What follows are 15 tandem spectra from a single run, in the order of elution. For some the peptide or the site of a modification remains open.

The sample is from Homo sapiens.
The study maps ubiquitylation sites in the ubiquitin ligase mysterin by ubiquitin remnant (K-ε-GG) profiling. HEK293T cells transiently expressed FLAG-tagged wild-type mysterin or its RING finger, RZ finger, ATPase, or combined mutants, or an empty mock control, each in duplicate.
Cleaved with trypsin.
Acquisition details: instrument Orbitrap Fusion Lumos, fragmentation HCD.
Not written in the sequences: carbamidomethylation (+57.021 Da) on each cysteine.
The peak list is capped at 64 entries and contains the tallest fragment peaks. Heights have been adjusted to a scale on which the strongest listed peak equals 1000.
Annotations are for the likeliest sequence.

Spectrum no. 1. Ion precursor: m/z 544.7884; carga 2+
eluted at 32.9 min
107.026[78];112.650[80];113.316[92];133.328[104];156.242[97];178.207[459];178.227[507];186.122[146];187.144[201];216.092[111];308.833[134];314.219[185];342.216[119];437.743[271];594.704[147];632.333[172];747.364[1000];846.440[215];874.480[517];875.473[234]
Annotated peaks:
| m/z | ion |
|---|---|
| 314.219 | a2 |
| 342.216 | b2 |
| 632.333 | y6 |
| 747.364 | y7 |
| 846.440 | y8 |
Best match: K(+114.04)VDAETVGR
Est. probability: 0.90
Error: +0.1 ppm
Matched intensity: 35%
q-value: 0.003
Source protein: Uridine 5'-monophosphate synthase (UMPS, P11172)
Observed mass: 1087.562 Da

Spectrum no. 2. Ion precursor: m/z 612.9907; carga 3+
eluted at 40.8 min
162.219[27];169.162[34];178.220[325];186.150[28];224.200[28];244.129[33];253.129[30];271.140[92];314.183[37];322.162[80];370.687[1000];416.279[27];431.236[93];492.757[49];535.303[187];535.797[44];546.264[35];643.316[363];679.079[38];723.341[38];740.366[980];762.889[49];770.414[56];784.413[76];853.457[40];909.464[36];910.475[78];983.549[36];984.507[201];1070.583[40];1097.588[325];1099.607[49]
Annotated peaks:
| m/z | ion |
|---|---|
| 244.129 | int. DK |
| 314.183 | b2 |
| 322.162 | y5 2+ |
| 370.687 | y6 2+ |
| 431.236 | y3 |
| 492.757 | b8 2+ |
| 546.264 | y4 |
| 643.316 | y5 |
| 723.341 | y6-NH3 |
| 740.366 | y6 |
| 853.457 | y7 |
| 909.464 | b7-H2O |
| 910.475 | y8 |
| 984.507 | b8 |
| 1097.588 | b9 |
Best match: AK(+114.04)IQDKEGIPPDQQR
Est. probability: 0.85
Other possibilities: AKIQDK(+114.04)EGIPPDQQR [0.10]
Error: +0.7 ppm
Matched intensity: 74%
Observed mass: 1835.950 Da

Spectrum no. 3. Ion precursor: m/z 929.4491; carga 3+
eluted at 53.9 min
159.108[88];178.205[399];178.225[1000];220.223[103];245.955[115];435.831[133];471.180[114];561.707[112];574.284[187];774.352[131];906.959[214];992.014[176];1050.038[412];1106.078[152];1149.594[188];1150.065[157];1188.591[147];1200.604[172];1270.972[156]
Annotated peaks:
| m/z | ion |
|---|---|
| 471.180 | b4-H2O |
| 574.284 | y5 |
| 906.959 | y16 2+ |
| 992.014 | y18 2+ |
| 1106.078 | y20 2+ |
| 1149.594 | y21 2+ |
| 1188.591 | y10 |
Best match: EEETSIDVAGKPNEVTK(+114.04)AAESPDQK
Est. probability: 0.85
Error: +0.0 ppm
Matched intensity: 28%
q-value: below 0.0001
Source protein: Monocarboxylate transporter 1 (SLC16A1, P53985)
Observed mass: 2785.325 Da

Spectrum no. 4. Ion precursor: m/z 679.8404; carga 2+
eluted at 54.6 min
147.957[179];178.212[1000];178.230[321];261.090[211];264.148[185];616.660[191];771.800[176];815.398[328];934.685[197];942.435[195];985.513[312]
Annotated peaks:
| m/z | ion |
|---|---|
| 261.090 | b2 |
| 815.398 | y6 |
| 985.513 | y8 |
Best match: MEIGLPDEK(+114.04)GR
Est. probability: 0.90
Error: +0.2 ppm
Matched intensity: 26%
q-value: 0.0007
Source protein: Vesicle-fusing ATPase (NSF, P46459)
Observed mass: 1357.666 Da

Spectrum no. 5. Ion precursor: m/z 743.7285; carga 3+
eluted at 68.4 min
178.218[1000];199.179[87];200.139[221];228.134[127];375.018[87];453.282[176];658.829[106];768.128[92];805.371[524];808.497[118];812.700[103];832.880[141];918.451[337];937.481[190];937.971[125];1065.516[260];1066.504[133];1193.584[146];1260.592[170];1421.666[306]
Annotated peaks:
| m/z | ion |
|---|---|
| 200.139 | a2 |
| 228.134 | b2 |
| 453.282 | b4 |
| 805.371 | y7 |
| 808.497 | b6 |
| 918.451 | y8 |
| 937.481 | y15 2+ |
| 1065.516 | y9 |
| 1193.584 | y10 |
| 1421.666 | y12 |
Best match: NLKPIK(+114.04)PMQFLGDEETVR
Est. probability: 0.80
Other possibilities: NLK(+114.04)PIKPMQFLGDEETVR [0.05]
Source protein: Phosphoglycerate mutase 1 (PGAM1, P18669)
Observed mass: 2228.164 Da

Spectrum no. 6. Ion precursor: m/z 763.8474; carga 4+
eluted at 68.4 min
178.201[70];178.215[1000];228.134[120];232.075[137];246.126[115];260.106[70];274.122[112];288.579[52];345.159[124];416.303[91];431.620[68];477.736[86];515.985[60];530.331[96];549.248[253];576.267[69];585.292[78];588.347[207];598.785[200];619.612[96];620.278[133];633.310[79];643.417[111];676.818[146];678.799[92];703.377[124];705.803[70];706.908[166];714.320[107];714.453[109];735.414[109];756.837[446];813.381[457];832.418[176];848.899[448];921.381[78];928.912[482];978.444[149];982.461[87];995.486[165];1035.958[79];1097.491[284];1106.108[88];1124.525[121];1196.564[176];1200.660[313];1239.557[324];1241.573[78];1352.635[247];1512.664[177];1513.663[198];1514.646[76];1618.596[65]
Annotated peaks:
| m/z | ion |
|---|---|
| 232.075 | int. CA |
| 246.126 | int. IC-CO |
| 260.106 | int. VC |
| 274.122 | int. IC |
| 345.159 | int. CAI |
| 416.303 | y3 |
| 549.248 | b8 2+ |
| 588.347 | y5 |
| 598.785 | b9 2+ |
| 619.612 | y15 3+ |
| 620.278 | y10 2+ |
| 676.818 | y11 2+ |
| 678.799 | b10 2+ |
| 703.377 | y6 |
| 705.803 | b11-NH3 2+ |
| 714.320 | b11 2+ |
| 756.837 | y12 2+ |
| 813.381 | y13 2+ |
| 832.418 | y7 |
| 848.899 | y14 2+ |
| 928.912 | y15 2+ |
| 978.444 | y16 2+ |
| 982.461 | b7 |
| 995.486 | y8 |
| 1035.958 | y17 2+ |
| 1097.491 | b8 |
| 1124.525 | y9 |
| 1196.564 | b9 |
| 1239.557 | y10 |
| 1352.635 | y11 |
| 1512.664 | y12 |
| 1513.663 | y12 iso1 |
Best match: FK(+114.04)KGDEYDVCAICLDEYEDGDKLR
Est. probability: 0.50
Other possibilities: FKK(+114.04)GDEYDVCAICLDEYEDGDKLR [0.45]
Source protein: E3 ubiquitin-protein ligase RNF13 (RNF13, O43567)
Observed mass: 3051.360 Da

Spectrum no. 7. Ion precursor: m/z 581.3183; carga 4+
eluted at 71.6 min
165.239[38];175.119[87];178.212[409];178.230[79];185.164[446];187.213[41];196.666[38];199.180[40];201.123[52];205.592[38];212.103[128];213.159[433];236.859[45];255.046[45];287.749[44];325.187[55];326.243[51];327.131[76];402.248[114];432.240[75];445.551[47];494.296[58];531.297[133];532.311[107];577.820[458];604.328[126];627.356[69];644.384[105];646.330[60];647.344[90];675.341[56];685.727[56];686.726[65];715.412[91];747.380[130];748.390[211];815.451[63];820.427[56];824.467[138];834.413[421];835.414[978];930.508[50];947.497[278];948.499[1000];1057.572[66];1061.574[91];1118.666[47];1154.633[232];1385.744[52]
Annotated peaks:
| m/z | ion |
|---|---|
| 175.119 | y1 |
| 402.248 | y3 |
| 577.820 | y10 2+ |
| 627.356 | y11 2+ |
| 644.384 | y4 |
| 675.341 | b6 |
| 715.412 | y5 |
| 815.451 | y15-H2O 2+ |
| 824.467 | y15 2+ |
| 1057.572 | y9 |
| 1154.633 | y10 |
Best match: VGINYQPPTVVPGGDLAK(+114.04)VQR
Est. probability: 0.90
Error: -2.2 ppm
Matched intensity: 19%
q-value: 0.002
Observed mass: 2321.244 Da

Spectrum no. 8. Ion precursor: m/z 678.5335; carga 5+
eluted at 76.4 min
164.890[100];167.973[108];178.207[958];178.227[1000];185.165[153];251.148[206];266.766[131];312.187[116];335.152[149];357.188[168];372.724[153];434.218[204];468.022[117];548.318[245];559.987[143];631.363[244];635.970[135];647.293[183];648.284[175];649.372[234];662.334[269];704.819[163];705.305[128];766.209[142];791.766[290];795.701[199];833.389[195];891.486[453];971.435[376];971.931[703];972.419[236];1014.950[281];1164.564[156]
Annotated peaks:
| m/z | ion |
|---|---|
| 251.148 | b2 |
| 335.152 | y2 |
| 357.188 | int. GGK(+114.04) |
| 372.724 | b7-H2O 2+ |
| 434.218 | y3 |
| 548.318 | b5 |
| 631.363 | b6-H2O |
| 647.293 | y10 2+ |
| 649.372 | b6 |
| 662.334 | y5 |
| 704.819 | y11 2+ |
| 795.701 | y19 3+ |
| 833.389 | y20 3+ |
| 891.486 | b8 |
| 971.435 | y15 2+ |
| 971.931 | y15 2+ iso1 |
| 1014.950 | y16 2+ |
Best match: HLTPVTLELGGK(+114.04)SPCYIDKDCDLDIVCR
Est. probability: 0.90
Error: +1.5 ppm
Matched intensity: 52%
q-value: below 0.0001
Source protein: Aldehyde dehydrogenase family 3 member A2 (ALDH3A2, P51648)
Observed mass: 3387.631 Da

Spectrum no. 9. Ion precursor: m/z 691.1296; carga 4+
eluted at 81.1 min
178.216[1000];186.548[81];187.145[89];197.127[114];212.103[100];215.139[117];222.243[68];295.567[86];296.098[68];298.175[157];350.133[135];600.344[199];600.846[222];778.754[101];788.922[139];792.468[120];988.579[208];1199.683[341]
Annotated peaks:
| m/z | ion |
|---|---|
| 187.145 | a2 |
| 197.127 | b2-H2O |
| 212.103 | int. PN |
| 215.139 | b2 |
| 298.175 | b3-H2O |
| 350.133 | int. AYD |
| 600.344 | y10 2+ |
| 600.846 | y10 2+ iso1 |
| 788.922 | y13 2+ |
| 792.468 | y6 |
| 988.579 | y8 |
| 1199.683 | y10 |
Best match: LTTPVFGK(+114.04)GVAYDVPNPVFLEQKK
Est. probability: 0.60
Observed mass: 2760.489 Da

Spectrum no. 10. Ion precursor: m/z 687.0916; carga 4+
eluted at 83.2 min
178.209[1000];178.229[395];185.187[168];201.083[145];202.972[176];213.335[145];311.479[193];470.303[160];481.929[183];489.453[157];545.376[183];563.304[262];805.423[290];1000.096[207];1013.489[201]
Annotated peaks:
| m/z | ion |
|---|---|
| 201.083 | b2 |
| 563.304 | y5 |
| 805.423 | y7 |
Best match: EAFSLFDKDGDGTITTK(+114.04)ELGTVMR
Est. probability: 0.35
Other possibilities: EAFSLFDK(+114.04)DGDGTITTKELGTVMR [0.25]
Observed mass: 2744.337 Da

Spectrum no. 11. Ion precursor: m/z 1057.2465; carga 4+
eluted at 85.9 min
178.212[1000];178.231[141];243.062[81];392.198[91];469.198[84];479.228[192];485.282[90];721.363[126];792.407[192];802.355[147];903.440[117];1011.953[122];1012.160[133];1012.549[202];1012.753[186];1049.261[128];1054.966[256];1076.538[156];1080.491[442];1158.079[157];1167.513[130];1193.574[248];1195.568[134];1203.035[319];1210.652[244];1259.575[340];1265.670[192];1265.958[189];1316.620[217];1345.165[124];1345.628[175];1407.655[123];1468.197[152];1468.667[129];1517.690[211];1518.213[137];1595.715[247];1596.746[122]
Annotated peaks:
| m/z | ion |
|---|---|
| 392.198 | y4 |
| 479.228 | y5 |
| 721.363 | y6 |
| 792.407 | y7 |
| 802.355 | b21 3+ |
| 903.440 | y8-NH3 |
| 1054.966 | b18 2+ |
| 1080.491 | y9 |
| 1167.513 | b20 2+ |
| 1193.574 | y10 |
| 1203.035 | b21 2+ |
| 1259.575 | b22 2+ |
| 1407.655 | y12 |
| 1595.715 | y14 |
Best match: AIVDCGFEHPSEVQHECIPQAILGMDVLCQAK(+114.04)SGMGK
Est. probability: 0.90
Error: +1.1 ppm
Matched intensity: 40%
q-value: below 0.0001
Observed mass: 4224.957 Da

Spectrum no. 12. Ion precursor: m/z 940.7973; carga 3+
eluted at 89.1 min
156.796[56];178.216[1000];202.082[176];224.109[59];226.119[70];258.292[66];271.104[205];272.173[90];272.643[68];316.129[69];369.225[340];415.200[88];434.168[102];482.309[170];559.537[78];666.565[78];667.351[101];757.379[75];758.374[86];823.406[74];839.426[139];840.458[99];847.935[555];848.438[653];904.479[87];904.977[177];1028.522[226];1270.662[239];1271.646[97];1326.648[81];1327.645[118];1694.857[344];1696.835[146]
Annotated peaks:
| m/z | ion |
|---|---|
| 202.082 | b2 |
| 271.104 | b3-H2O |
| 272.173 | y2 |
| 316.129 | int. EW |
| 369.225 | y3 |
| 415.200 | int. VEW |
| 434.168 | b4-H2O |
| 482.309 | y4 |
| 667.351 | int. PNNVK(+114.04) |
| 839.426 | y14-NH3 2+ |
| 847.935 | y14 2+ |
| 848.438 | y14 2+ iso1 |
| 904.479 | y15 2+ |
| 904.977 | y15 2+ iso1 |
| 1028.522 | y9 |
| 1270.662 | y10 |
| 1694.857 | y14 |
Best match: NSSYFVEWIPNNVK(+114.04)TAVCDIPPR
Est. probability: 0.90
Error: -0.0 ppm
Matched intensity: 63%
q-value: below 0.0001
Observed mass: 2819.370 Da

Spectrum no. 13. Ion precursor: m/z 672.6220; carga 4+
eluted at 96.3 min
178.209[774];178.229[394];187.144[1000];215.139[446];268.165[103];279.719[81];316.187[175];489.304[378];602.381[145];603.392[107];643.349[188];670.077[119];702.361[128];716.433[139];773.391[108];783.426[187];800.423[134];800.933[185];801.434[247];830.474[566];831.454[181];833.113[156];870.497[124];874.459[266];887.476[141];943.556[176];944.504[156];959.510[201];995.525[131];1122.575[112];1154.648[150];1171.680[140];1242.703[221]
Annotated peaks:
| m/z | ion |
|---|---|
| 187.144 | a2 |
| 215.139 | b2 |
| 316.187 | b3 |
| 489.304 | y5 |
| 602.381 | y6 |
| 716.433 | y7 |
| 783.426 | b8-H2O |
| 801.434 | b8 |
| 830.474 | y8 |
| 887.476 | y16 2+ |
| 943.556 | y9 |
| 1154.648 | y11-NH3 |
| 1171.680 | y11 |
| 1242.703 | y12 |
Best match: TLTIVDTGIGMTK(+114.04)ADLINNLGTIAK
Est. probability: 0.45
Other possibilities: TLTLVDTGIGMTK(+114.04)ADLINNLGTIAK [0.45]
Observed mass: 2686.459 Da

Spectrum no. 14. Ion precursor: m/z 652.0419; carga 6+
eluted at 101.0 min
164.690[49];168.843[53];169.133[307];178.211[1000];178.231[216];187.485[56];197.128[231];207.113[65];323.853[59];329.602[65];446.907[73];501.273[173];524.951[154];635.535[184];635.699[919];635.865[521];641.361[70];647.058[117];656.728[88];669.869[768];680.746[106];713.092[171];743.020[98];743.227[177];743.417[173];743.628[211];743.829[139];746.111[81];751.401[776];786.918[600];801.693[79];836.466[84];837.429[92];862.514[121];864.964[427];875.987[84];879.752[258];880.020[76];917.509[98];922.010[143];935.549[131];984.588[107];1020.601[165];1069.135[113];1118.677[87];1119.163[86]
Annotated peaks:
| m/z | ion |
|---|---|
| 169.133 | a2 |
| 197.128 | b2 |
| 446.907 | y11 3+ |
| 501.273 | y12 3+ |
| 524.951 | y13 3+ |
| 635.535 | y34 6+ |
| 641.361 | y10 2+ |
| 669.869 | y11 2+ |
| 746.111 | b21 3+ |
| 751.401 | y12 2+ |
| 786.918 | y13 2+ |
| 836.466 | y14 2+ |
| 864.964 | y15 2+ |
| 1118.677 | b21 2+ |
Best match: VPPVQVSPLIKLGRYSALFLGVAYGATRYNYLKPR
Est. probability: 0.60
Observed mass: 3906.208 Da

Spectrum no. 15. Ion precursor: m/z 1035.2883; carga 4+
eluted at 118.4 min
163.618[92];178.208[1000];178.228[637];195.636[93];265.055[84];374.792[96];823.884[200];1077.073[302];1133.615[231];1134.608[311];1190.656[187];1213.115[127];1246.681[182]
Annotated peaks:
| m/z | ion |
|---|---|
| 1077.073 | y18 2+ |
| 1133.615 | y19 2+ |
| 1246.681 | y21 2+ |
Best match: VATAQDDITGDGTTSNVLIIGELLK(+114.04)QADLYISEGLHPR
Est. probability: 0.60
Observed mass: 4137.124 Da